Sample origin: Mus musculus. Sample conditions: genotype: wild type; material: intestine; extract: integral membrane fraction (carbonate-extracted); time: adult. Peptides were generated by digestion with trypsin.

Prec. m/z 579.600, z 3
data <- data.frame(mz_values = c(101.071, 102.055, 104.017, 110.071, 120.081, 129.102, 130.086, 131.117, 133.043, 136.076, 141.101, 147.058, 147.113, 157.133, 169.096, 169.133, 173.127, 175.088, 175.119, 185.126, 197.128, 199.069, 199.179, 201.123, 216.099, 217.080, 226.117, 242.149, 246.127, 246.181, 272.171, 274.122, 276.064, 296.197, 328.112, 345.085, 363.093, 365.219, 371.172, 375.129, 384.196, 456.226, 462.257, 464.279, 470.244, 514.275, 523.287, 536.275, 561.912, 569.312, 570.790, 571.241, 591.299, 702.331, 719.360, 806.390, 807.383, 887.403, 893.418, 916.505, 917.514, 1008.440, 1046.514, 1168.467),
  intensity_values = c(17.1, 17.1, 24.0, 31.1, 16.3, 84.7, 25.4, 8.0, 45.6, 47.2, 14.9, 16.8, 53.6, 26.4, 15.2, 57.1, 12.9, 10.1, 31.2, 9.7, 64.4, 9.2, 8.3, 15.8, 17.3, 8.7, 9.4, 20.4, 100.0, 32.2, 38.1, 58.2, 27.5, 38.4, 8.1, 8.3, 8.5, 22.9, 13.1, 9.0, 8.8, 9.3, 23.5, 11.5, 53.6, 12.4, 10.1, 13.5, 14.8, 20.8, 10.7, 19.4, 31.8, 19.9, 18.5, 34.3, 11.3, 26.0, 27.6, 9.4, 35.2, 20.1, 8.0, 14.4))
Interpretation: C[Propionamide]VPVVC[Carbamidomethyl]DSSQESEVK (moderate, 70%)
Neutral mass: 1735.778 Da
What each peak is: 246.13 [a2], 129.10 [y1-H2O], 274.12 [b2], 147.11 [y1], 470.24 [b4], 133.04 [imm. C(cam)], 296.20 [int(VPV)], 806.39 [y7], 246.18 [y2], 591.30 [y5], 893.42 [y8], 130.09 [y1-NH3], 462.26 [y4], 569.31 [b5], 1008.44 [y9], 702.33 [y6-NH3], 719.36 [y6], 101.07 [imm. Q], 102.06 [imm. E], 147.06 [a1], 1168.47 [y10], 371.17 [b3], 456.23 [int(PVVC[Carbamidomethyl])]